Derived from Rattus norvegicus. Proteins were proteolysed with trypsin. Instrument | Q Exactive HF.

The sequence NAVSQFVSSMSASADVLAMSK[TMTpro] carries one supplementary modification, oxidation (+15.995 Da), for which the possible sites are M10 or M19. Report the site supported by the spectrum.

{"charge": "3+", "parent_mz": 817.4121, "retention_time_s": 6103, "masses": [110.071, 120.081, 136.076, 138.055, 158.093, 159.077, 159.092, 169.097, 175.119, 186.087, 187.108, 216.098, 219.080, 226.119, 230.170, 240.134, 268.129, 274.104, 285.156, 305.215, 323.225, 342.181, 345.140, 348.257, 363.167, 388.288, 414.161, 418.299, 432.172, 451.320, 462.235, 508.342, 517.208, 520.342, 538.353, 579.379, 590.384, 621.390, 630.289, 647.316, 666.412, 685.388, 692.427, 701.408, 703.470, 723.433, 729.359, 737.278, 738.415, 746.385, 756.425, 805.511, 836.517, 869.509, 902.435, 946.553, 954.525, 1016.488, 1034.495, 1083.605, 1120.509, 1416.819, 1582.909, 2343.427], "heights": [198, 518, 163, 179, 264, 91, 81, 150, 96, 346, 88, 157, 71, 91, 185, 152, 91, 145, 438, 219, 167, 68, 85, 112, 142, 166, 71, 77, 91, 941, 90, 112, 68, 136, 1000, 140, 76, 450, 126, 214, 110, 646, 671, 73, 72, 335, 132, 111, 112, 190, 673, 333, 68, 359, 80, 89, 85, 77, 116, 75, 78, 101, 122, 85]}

NAVSQFVSSMSASADVLAM[Oxidation]SK[TMTpro], with M19 as the site. y(3)+ at 685.388, y(4)+ at 756.425 and y(5)+ at 869.509 can be matched with the modification on M19, but not with it on M10.

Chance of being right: 0.99
Labelled peaks: 451.320 = y(1)+, 538.353 = y(2)+, 685.388 = y(3)+, 756.425 = y(4)+, 869.509 = y(5)+, 1083.605 = y(7)+, 186.087 = b(2)+, 285.156 = b(3)+, 647.316 = b(6)+, 746.385 = b(7)+, 520.342 = y(2)-H2O+, 621.390 = y(3)-CH4SO+, 692.427 = y(4)-CH4SO+, 738.415 = y(4)-H2O+, 805.511 = y(5)-CH4SO+, 268.129 = b(3)-NH3+, 630.289 = b(6)-NH3+, 729.359 = b(7)-NH3+, 902.435 = b(9)-H2O+, 1120.509 = b(11)-H2O+, 158.093 = a(2)+, 159.077 = int. SA, 169.097 = int. VS-H2O, 187.108 = int. VS, 216.098 = int. SQ, 219.080 = int. SM, 274.104 = int. SAD, 345.140 = int. ASAD, 363.167 = int. SQF, 462.235 = int. VSQF, 120.081 = imm(F), 305.215 = whole tag